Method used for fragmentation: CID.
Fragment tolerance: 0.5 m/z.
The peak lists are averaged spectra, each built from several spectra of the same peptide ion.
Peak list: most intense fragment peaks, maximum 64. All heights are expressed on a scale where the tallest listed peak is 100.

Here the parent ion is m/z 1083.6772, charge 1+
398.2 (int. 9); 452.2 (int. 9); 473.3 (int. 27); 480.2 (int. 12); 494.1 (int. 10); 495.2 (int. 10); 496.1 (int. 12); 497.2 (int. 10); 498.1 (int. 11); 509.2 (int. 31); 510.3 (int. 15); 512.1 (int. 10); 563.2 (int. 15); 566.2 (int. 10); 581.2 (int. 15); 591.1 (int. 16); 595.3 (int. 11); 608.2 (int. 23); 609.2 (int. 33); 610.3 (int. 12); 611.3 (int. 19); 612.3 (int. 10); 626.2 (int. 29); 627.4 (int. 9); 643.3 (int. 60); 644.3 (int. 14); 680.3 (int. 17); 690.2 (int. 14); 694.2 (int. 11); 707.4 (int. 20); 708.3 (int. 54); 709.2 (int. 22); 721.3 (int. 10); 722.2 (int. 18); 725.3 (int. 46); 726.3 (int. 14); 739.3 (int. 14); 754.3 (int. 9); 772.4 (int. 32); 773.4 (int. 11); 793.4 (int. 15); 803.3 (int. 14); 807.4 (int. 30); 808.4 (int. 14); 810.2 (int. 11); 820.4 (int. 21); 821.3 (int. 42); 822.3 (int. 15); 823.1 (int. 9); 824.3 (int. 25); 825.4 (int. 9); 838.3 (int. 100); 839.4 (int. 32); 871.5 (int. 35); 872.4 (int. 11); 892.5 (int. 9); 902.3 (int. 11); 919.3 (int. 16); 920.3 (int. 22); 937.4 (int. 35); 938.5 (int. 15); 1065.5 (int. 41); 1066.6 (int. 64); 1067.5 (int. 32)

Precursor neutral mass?
First m/z − 1.00728, then × 1: 1082.670 Da.

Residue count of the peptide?
It has 10 residues.

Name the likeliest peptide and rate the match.
#1 VIVEGINLVK, probability 99%

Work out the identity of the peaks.
y4 = 473.3, b5-H2O = 480.2, b6 = 611.3, b6 iso1 = 612.3, y6 = 643.3, y6 iso1 = 644.3, b7-H2O = 707.4, b7-NH3 = 708.3, b7-NH3 iso1 = 709.2, b7 = 725.3, b7 iso1 = 726.3, y7 = 772.4, y7 iso1 = 773.4, b8-H2O = 820.4, b8 = 838.3, b8 iso1 = 839.4, y8 = 871.5, y8 iso1 = 872.4, b9 = 937.4, b9 iso1 = 938.5, precursor-H2O = 1065.5, precursor-NH3 = 1066.6

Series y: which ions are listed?
y4, y6, y7 and y8.

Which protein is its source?
Large ribosomal subunit protein uL24 (rplX, P60624), residues 34 to 43.